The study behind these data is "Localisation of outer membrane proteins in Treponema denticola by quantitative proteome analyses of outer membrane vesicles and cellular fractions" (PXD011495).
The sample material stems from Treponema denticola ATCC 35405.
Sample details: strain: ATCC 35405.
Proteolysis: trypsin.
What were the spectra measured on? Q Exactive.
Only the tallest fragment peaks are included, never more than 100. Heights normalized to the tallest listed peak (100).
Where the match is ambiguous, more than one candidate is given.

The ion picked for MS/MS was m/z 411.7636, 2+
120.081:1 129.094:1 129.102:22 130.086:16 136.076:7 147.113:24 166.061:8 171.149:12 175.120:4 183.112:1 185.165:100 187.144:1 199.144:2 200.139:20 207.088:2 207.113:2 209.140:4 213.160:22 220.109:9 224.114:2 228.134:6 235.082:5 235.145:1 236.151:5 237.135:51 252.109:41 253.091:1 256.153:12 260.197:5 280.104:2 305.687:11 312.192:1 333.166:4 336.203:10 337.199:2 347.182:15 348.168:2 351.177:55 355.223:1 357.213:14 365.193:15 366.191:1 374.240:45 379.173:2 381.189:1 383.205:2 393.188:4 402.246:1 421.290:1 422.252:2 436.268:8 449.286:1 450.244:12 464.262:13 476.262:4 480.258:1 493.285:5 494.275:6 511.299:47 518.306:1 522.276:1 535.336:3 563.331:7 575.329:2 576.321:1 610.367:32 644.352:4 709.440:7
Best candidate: LVVHNIK [very high]
Modified residues: none
Molecular formula: C38H67N11O9
Theoretical neutral mass: 821.5123 Da
Mass error: +0.4 ppm
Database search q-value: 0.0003
Organism: Treponema denticola
Order not shown by the fragments: none
Peak assignments: 129.102 [y1-18], 130.086 [y1-17], 147.113 [y1], 171.149 [internal VV-28], 185.165 [a2], 199.144 [internal VV], 200.139 [internal NI-28], 209.140 [internal VH-28], 213.160 [b2], 224.114 [internal HN-28], 228.134 [internal NI], 237.135 [internal VH], 252.109 [internal HN], 256.153 [y4^2], 260.197 [y2], 305.687 [y5^2], 336.203 [internal VVH], 351.177 [internal VHN], 355.223 [y6^2], 357.213 [y3-17], 365.193 [internal HNI], 374.240 [y3], 421.290 [a4], 449.286 [b4], 450.244 [internal VVHN], 464.262 [internal VHNI], 493.285 [y4-18], 494.275 [y4-17], 511.299 [y4], 535.336 [a5], 563.331 [b5], 610.367 [y5], 709.440 [y6]